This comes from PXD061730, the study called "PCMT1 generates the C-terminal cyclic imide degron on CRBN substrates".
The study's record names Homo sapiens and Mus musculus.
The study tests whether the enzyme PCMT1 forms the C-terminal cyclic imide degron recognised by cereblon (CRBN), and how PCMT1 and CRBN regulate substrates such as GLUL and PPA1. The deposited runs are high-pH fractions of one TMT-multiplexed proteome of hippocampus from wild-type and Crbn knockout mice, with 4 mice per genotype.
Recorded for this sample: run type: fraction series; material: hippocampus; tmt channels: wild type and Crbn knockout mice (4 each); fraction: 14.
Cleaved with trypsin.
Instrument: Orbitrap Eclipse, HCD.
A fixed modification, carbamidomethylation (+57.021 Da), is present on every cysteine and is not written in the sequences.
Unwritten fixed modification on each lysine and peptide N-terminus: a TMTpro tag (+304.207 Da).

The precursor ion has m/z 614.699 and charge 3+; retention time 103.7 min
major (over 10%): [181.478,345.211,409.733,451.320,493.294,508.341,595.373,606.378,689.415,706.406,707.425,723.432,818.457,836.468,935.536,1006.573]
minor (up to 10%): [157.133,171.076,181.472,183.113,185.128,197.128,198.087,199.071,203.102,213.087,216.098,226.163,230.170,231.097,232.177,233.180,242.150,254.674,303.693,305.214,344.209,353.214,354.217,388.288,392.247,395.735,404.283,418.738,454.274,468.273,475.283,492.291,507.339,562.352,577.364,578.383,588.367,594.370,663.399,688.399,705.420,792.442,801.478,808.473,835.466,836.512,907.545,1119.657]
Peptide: unassigned
Neutral mass: 1841.075 Da